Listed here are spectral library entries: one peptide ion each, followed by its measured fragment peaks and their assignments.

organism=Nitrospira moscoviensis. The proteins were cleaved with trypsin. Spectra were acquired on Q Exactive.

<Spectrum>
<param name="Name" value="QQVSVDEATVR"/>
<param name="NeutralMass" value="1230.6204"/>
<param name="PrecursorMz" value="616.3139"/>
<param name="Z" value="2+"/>
<mzs>86.096 101.071 102.055 118.606 120.080 128.081 128.268 129.065 129.102 146.091 147.112 158.091 159.075 159.111 160.417 167.082 171.112 175.118 181.096 187.107 199.107 200.102 209.497 211.118 212.102 223.070 229.128 239.112 240.096 245.073 246.155 257.123 261.614 272.122 287.134 311.170 316.111 338.180 339.165 356.189 364.188 402.020 408.186 426.196 446.269 470.426 575.310 598.801 602.312 607.312 607.803 647.274 690.337 730.347 731.345 789.399 830.353 876.437 975.502 976.492</mzs>
<intensities>0.219 0.298 0.100 0.073 0.372 0.210 0.091 0.376 0.126 0.226 0.148 0.090 0.120 0.197 0.083 0.096 0.248 0.552 0.238 0.198 0.212 0.089 0.085 0.317 0.170 0.131 0.100 0.762 1.000 0.090 0.495 0.249 0.092 0.087 0.108 0.107 0.122 0.223 0.133 0.134 0.084 0.090 0.220 0.147 0.314 0.131 0.628 0.181 0.181 0.400 0.203 0.104 0.691 0.466 0.650 0.381 0.189 0.924 0.645 0.188</intensities>
<assignment>"" "a1" "immonium E" "" "" "" "" "" "" "" "" "y1-NH3" "" "int(VS-CO)" "" "" "" "y1" "" "int(VS)" "" "" "" "" "" "" "a2" "b2-H2O" "b2-NH3" "int(DE)" "" "b2" "" "" "" "" "int(DEA)" "b3-H2O" "b3-NH3" "b3" "" "" "" "b4-NH3" "y4" "" "y5" "" "" "precursor-H2O++" "precursor-NH3++" "" "y6" "" "" "y7" "" "y8" "y9" ""</assignment>
</Spectrum>
Conf.: 99%

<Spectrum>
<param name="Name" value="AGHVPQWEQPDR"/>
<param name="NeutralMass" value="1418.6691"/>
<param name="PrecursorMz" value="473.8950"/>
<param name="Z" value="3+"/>
<mzs>101.071 102.055 110.071 112.076 112.087 113.071 115.086 116.070 120.080 127.086 129.066 129.102 130.065 130.086 131.081 132.081 136.075 141.102 143.117 147.112 155.081 155.117 157.060 158.092 159.076 159.091 169.133 170.059 171.112 172.107 173.128 175.118 176.019 177.102 178.015 194.030 194.102 200.138 201.123 204.948 205.097 212.102 215.138 226.118 228.134 232.139 234.144 235.107 240.137 246.180 249.159 251.101 258.021 258.143 266.123 283.176 286.139 290.145 290.967 296.195 325.186 328.080 337.197 342.687 347.228 354.212 356.074 358.069 363.181 365.192 366.189 370.170 371.238 387.197 399.220 443.615 444.253 448.274 482.271 485.282 498.228 500.281 515.253 516.265 547.335 557.303 570.359 590.300 591.324 614.322 618.381 626.282 644.297 660.429 684.358 686.367 776.366 789.465 830.372 833.382</mzs>
<intensities>0.471 0.200 0.366 0.754 0.105 0.055 0.152 0.062 0.173 0.618 0.108 0.614 0.699 0.207 0.058 0.060 0.345 0.054 0.181 0.395 0.359 0.058 0.089 0.112 0.069 0.691 0.103 0.122 0.114 0.057 0.154 1.000 0.496 0.233 0.382 0.081 0.061 0.072 0.081 0.058 0.089 0.157 0.075 0.172 0.069 0.061 0.241 0.080 0.080 0.071 0.064 0.190 0.082 0.328 0.457 0.061 0.309 0.061 0.063 0.063 0.099 0.117 0.150 0.076 0.064 0.091 0.207 0.059 0.062 0.434 0.118 0.093 0.693 0.492 0.071 0.079 0.056 0.100 0.117 0.111 0.171 0.308 0.255 0.084 0.117 0.150 0.058 0.106 0.108 0.282 0.171 0.090 0.212 0.160 0.084 0.153 0.068 0.070 0.097 0.127</intensities>
<assignment>"a2" "immonium E" "immonium H" "" "immonium R-NH3" "" "" "" "" "" "b2" "" "" "" "" "" "" "" "" "" "" "" "" "y1-NH3" "" "immonium W" "" "" "" "" "" "y1" "" "" "" "" "y3++" "" "" "" "" "" "" "" "" "" "" "" "" "" "" "" "" "" "b3" "" "" "y2" "" "" "int(VPQ)" "" "a4" "" "" "" "" "" "" "b4" "" "y3-NH3" "" "y3" "" "" "" "" "" "" "y4-NH3" "" "y4" "" "" "" "" "b6" "" "" "" "y5-H2O" "y5" "" "" "" "" "" "y6" ""</assignment>
</Spectrum>
Conf.: 99%

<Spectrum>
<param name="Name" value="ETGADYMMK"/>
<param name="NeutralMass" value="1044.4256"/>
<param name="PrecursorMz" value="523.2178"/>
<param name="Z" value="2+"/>
<mzs>72.455 74.060 84.045 84.081 86.097 88.040 101.071 101.108 102.055 104.053 113.071 115.050 120.081 129.065 129.102 130.086 131.081 136.075 139.086 140.070 141.064 141.102 143.117 145.096 147.112 157.060 157.097 158.080 159.075 167.081 168.065 169.060 169.097 171.076 171.112 175.070 175.118 177.086 185.091 187.071 187.089 189.123 195.075 203.065 203.101 204.134 212.102 213.086 219.112 221.091 224.101 229.116 230.113 231.095 235.091 242.112 244.091 251.101 252.097 260.141 263.087 267.115 270.106 272.171 278.152 279.096 282.107 288.202 295.110 300.154 303.206 313.148 325.186 341.144 350.130 355.105 365.115 375.132 379.158 394.134 407.153 409.191 410.132 417.173 424.253 438.158 445.170 456.170 462.195 488.314 510.199 538.192 570.356 572.254 627.378 645.359 687.280 758.318 815.337 817.329</mzs>
<intensities>0.063 0.462 0.402 0.411 0.350 0.049 0.484 0.033 0.384 0.300 0.040 0.102 0.121 0.389 0.781 0.529 0.138 0.822 0.059 1.000 0.088 0.045 0.044 0.036 0.878 0.262 0.035 0.288 0.160 0.178 0.072 0.110 0.051 0.039 0.050 0.151 0.135 0.077 0.742 0.054 0.033 0.047 0.573 0.128 0.311 0.097 0.082 0.387 0.033 0.060 0.148 0.081 0.039 0.091 0.064 0.072 0.315 0.168 0.158 0.078 0.040 0.104 0.156 0.067 0.866 0.354 0.036 0.037 0.126 0.048 0.041 0.152 0.094 0.139 0.075 0.036 0.036 0.050 0.139 0.050 0.110 0.370 0.172 0.041 0.033 0.100 0.099 0.280 0.120 0.060 0.041 0.116 0.047 0.363 0.043 0.050 0.465 0.135 0.349 0.041</intensities>
<assignment>"" "immonium T" "immonium E-H2O" "immonium K-NH3" "" "immonium D" "" "immonium K" "a1" "immonium M" "" "" "" "" "y1-H2O" "y1-NH3" "" "immonium Y" "" "" "" "" "" "" "y1" "" "" "" "" "" "" "" "" "" "" "" "" "" "" "" "" "" "" "" "a2" "" "int(TGA-H2O)" "b2-H2O" "" "" "" "" "int(TGA)" "b2" "" "" "int(GAD)" "" "" "y2-H2O" "" "" "b3-H2O" "" "y2" "" "" "" "" "" "" "" "" "b4-H2O" "int(ADY)" "" "" "" "" "" "int(GADY)" "y3" "int(DYM)" "" "" "" "" "b5-H2O" "" "" "" "" "" "y4" "" "" "y5" "y6" "y7" ""</assignment>
</Spectrum>
Conf.: 99%

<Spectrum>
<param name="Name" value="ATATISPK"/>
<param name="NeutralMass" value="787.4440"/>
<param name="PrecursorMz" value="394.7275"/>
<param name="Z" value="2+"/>
<mzs>55.055 56.050 69.070 70.066 72.081 72.204 72.208 74.060 83.061 84.045 84.081 85.065 86.097 100.076 100.082 101.107 102.091 104.053 107.060 110.060 110.071 112.076 116.070 127.086 129.066 129.102 130.086 138.066 145.097 147.112 147.124 155.081 155.117 166.060 171.112 173.091 175.097 175.119 181.096 182.081 185.092 185.128 185.164 187.143 199.108 201.122 203.092 213.158 215.138 217.081 223.102 226.117 226.153 229.118 236.085 244.164 246.181 251.095 260.196 268.164 269.106 270.143 279.090 288.202 296.134 297.099 299.680 300.153 327.165 328.148 330.165 331.197 331.232 333.181 333.216 344.184 350.204 355.196 372.221 373.204 383.188 386.231 401.201 411.186 413.238 426.270 428.260 434.259 441.234 444.279 444.328 501.308 512.271 529.297 545.329 547.339 559.339 598.350 616.362 660.393</mzs>
<intensities>0.017 0.041 0.019 0.164 0.301 0.031 0.026 0.168 0.060 0.020 1.000 0.035 0.537 0.218 0.015 0.034 0.026 0.055 0.020 0.062 0.245 0.014 0.046 0.124 0.016 0.430 0.219 0.046 0.386 0.347 0.018 0.165 0.015 0.262 0.016 0.215 0.014 0.025 0.023 0.015 0.016 0.031 0.172 0.025 0.012 0.021 0.050 0.039 0.021 0.014 0.016 0.045 0.052 0.022 0.022 0.332 0.039 0.141 0.075 0.028 0.039 0.018 0.160 0.013 0.016 0.046 0.016 0.059 0.015 0.015 0.064 0.181 0.032 0.023 0.017 0.034 0.029 0.021 0.014 0.017 0.018 0.030 0.089 0.019 0.019 0.013 0.018 0.141 0.020 0.036 0.014 0.016 0.032 0.026 0.092 0.037 0.034 0.029 0.105 0.071</intensities>
<assignment>"" "" "" "immonium P" "" "" "" "immonium T" "" "" "immonium K-NH3" "" "immonium L/I" "" "" "immonium K" "" "" "" "" "" "" "" "" "" "y1-H2O" "y1-NH3" "" "a2" "y1" "" "b2-H2O" "" "" "" "b2" "" "" "" "" "" "" "" "" "" "" "" "" "" "" "" "b3-H2O" "y2-H2O" "" "" "y2" "" "" "" "" "" "" "" "" "" "" "y6-H2O++" "" "b4-H2O" "" "" "y3" "" "" "" "" "y7-H2O++" "" "" "int(ATIS)" "" "" "" "" "" "y4-H2O" "" "" "" "y4" "" "" "" "" "y5" "" "" "y6-H2O" "y6" ""</assignment>
</Spectrum>
Conf.: 99%

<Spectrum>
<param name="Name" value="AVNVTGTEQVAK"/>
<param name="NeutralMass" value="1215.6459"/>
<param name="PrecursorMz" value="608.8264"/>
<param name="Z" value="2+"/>
<mzs>84.081 86.097 87.055 88.039 101.071 110.071 117.066 129.102 130.086 141.101 143.117 145.060 147.112 158.091 159.076 169.096 169.132 171.112 172.071 173.127 175.119 183.112 186.123 197.091 197.127 201.122 212.102 214.117 218.149 225.042 232.140 239.094 240.133 241.092 242.112 258.107 259.102 277.116 280.164 285.154 297.156 298.174 311.168 315.165 316.160 317.217 333.186 339.128 341.180 351.165 356.156 356.227 359.153 371.155 379.233 384.223 406.188 410.199 416.175 428.249 434.234 438.196 445.274 452.211 455.220 471.253 480.263 499.211 515.244 517.221 539.244 545.265 563.276 574.314 581.254 598.276 616.287 650.314 662.342 675.361 714.372 719.365 732.385 745.377 763.389 815.416 833.430 835.426 844.425 862.459 863.451 915.477 932.500 933.489 941.490 942.475 959.509 1029.519 1046.535 1141.533</mzs>
<intensities>0.057 0.051 0.725 0.061 0.033 0.034 0.046 0.102 0.036 0.040 0.879 0.150 0.107 0.029 0.033 0.068 0.535 0.500 0.037 0.043 0.061 0.028 0.536 0.027 0.245 0.076 0.031 0.280 0.103 0.066 0.031 0.060 0.034 0.039 0.084 0.035 0.193 0.029 0.074 0.693 0.032 0.114 0.048 0.047 0.027 0.093 0.029 0.094 0.046 0.031 0.075 0.122 0.032 0.034 0.035 0.051 0.029 0.057 0.055 0.031 0.156 0.102 0.079 0.033 0.030 0.087 0.117 0.048 0.033 0.041 0.031 0.050 0.391 0.059 0.029 0.050 0.040 0.049 0.299 0.040 0.028 0.039 0.250 0.048 1.000 0.056 0.555 0.031 0.029 0.233 0.056 0.029 0.098 0.039 0.031 0.039 0.475 0.030 0.098 0.032</intensities>
<assignment>"immonium K-NH3" "" "immonium N" "" "immonium Q" "" "" "y1-H2O" "y1-NH3" "" "a2" "" "y1" "" "" "" "" "b2" "" "" "" "" "" "" "" "y2-NH3" "" "" "y2" "" "" "" "" "" "" "" "" "" "" "b3" "int(NVT-H2O)" "" "" "int(NVT)" "" "y3" "" "" "" "" "" "a4" "int(TEQ)" "" "" "b4" "" "" "int(GTEQ)" "y4-NH3" "" "" "y4" "" "" "" "" "" "" "" "" "" "" "y5" "" "" "" "" "" "y6" "y7-H2O" "" "y7" "" "" "y8-H2O" "y8" "" "" "" "" "y9-NH3" "y9" "" "" "" "" "y10-NH3" "y10" ""</assignment>
</Spectrum>
Conf.: 99%